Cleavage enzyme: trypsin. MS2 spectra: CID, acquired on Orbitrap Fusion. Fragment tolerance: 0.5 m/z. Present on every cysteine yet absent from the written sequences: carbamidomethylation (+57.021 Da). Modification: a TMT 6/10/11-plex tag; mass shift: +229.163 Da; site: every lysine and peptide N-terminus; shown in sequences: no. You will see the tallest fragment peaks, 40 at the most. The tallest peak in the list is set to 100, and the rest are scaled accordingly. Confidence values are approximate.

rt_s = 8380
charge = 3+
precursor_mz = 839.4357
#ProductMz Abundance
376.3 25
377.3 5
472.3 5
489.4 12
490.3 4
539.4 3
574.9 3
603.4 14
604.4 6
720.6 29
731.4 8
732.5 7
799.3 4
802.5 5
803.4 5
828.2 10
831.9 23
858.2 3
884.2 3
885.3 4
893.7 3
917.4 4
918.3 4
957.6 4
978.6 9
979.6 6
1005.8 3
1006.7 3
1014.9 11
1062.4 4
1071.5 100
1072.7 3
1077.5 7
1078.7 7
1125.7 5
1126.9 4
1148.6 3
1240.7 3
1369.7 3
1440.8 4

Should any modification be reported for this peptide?
Negative.

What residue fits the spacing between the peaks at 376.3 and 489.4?
The match is leucine or isoleucine (L/I): gap 113.1, residue mass 113.1.

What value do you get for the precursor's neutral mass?
M = (m/z − 1.00728) × 3 = 2515.285 Da.

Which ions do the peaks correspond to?
y1 +K at 376.3 | y2 +I at 489.4 | y3 +N at 603.4 | y4 +Q at 731.4 | y5 +A at 802.5 | y7 +CD at 1077.5 | y7 2+ at 539.4 | y8 +A at 1148.6 | y8 2+ at 574.9 | b4 at 732.5 | b6 +VF at 978.6 | b7 +F at 1125.7 | b8 +D at 1240.7 | b10 2+ +QA at 720.6 | b14 2+ at 957.6 | b15 2+ +N at 1014.9 | b16 2+ +I at 1071.5 | y1 isotope at 377.3 | y2 isotope at 490.3 | y3 isotope at 604.4 | b6 isotope at 979.6 | b7 isotope at 1126.9

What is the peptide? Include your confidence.
1. IEPYVFFDQACDAQNIK | 99%

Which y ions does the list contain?
y1, y2, y3, y4, y5, y7 and y8.

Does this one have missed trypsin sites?
None were missed.

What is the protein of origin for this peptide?
RNA polymerase II subunit A C-terminal domain phosphatase (PAPYR_11774, A0ABQ8U335), residues 215 to 231.

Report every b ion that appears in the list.
b4, b6, b7, b8, b10, b14, b15 and b16.